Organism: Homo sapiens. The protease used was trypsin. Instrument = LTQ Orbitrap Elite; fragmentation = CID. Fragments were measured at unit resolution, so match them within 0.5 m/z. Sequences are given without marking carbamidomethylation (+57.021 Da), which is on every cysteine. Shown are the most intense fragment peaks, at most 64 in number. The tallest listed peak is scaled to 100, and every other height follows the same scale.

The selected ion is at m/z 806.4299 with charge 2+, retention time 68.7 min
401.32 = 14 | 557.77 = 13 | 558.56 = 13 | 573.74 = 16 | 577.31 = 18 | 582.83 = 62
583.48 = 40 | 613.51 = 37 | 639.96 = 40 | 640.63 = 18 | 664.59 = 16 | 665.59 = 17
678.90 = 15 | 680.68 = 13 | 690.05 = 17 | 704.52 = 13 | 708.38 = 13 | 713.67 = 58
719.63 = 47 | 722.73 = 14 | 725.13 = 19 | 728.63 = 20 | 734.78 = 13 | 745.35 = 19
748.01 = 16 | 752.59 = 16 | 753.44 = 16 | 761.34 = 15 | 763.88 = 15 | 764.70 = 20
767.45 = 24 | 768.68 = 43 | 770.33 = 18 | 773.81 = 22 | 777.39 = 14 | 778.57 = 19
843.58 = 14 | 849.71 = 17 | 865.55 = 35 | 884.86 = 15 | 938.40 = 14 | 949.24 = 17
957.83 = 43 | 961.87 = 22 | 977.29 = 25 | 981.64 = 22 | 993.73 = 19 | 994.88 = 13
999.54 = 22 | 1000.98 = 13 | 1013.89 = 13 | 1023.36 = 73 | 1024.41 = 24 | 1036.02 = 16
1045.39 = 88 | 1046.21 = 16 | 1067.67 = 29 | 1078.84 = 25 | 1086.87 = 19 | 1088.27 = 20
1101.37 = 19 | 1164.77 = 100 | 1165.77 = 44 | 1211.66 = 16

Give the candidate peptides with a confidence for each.
SVFNPSDHDLVLIR (99%)

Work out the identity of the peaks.
401.32 y3; 582.83 y10++; 613.51 y5; 639.96 y11++; 713.67 y12++; 719.63 b13++; 728.63 y6; 865.55 y7; 999.54 b9; 1067.67 y9; 1164.77 y10; 1165.77 y10 M+1; 1211.66 b11

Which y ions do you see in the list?
y3, y5, y6, y7, y9, y10, y11 and y12.

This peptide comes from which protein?
Hepatocyte growth factor activator serine protease (HGFAC, Q04756), residues 489 to 502.

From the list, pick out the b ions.
b9, b11 and b13.